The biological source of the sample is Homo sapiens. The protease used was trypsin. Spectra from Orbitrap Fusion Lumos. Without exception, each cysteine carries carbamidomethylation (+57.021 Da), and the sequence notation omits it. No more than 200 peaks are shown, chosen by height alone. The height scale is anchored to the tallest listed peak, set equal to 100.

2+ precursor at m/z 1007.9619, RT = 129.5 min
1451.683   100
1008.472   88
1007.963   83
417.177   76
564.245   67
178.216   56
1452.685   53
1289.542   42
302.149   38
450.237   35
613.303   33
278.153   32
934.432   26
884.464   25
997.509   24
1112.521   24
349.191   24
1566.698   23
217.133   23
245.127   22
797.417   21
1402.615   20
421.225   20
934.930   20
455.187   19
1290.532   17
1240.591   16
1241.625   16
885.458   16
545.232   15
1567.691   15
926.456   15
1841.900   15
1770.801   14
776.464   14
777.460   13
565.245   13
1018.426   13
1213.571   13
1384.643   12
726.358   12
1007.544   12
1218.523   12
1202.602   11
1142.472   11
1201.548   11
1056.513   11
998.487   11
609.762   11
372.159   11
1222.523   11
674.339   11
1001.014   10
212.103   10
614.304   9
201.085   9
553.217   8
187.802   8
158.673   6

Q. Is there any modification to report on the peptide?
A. None.

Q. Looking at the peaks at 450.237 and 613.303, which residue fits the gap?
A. Difference 163.066, in line with tyrosine (Y) (residue mass 163.063).

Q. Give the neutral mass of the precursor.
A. Subtract 1.00728 from the m/z and multiply the result by 2: 2013.909 Da.

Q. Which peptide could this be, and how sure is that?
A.
1. FPGFDPNQDAEALYTAMK (prob. 0.99)

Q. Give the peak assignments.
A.
278.153 y2+
349.191 y3+
450.237 y4+
613.303 y5+
797.417 y7+
926.456 y8+
997.509 y9+
1112.521 y10+
1240.591 y11+
1451.683 y13+
726.358 y13++
1566.698 y14+
1770.801 y16+
934.432 y17++
245.127 b2+
302.149 b3+
564.245 b5+
1018.426 b9+
1218.523 b11+
1289.542 b12+
1402.615 b13+
1384.643 b13-H2O+
217.133 a2+
1007.963 p++
201.085 int AE
212.103 int PN
417.177 int PGFD
455.187 int DPNQ
565.245 b5+ iso1
614.304 y5+ iso1
934.930 y17++ iso1
1008.472 p++ iso1
1452.685 y13+ iso1
1567.691 y14+ iso1

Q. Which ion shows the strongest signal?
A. m/z 1451.683 = y13+; the last 13 residues (PNQDAEALYTAMK), charge 1+.

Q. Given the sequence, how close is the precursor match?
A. Theory gives m/z 1007.9644; the error is then -2.5 ppm.

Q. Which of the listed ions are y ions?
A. y2, y3, y4, y5, y7, y8, y9, y10, y11, y13, y14, y16 and y17.

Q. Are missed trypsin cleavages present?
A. It has none.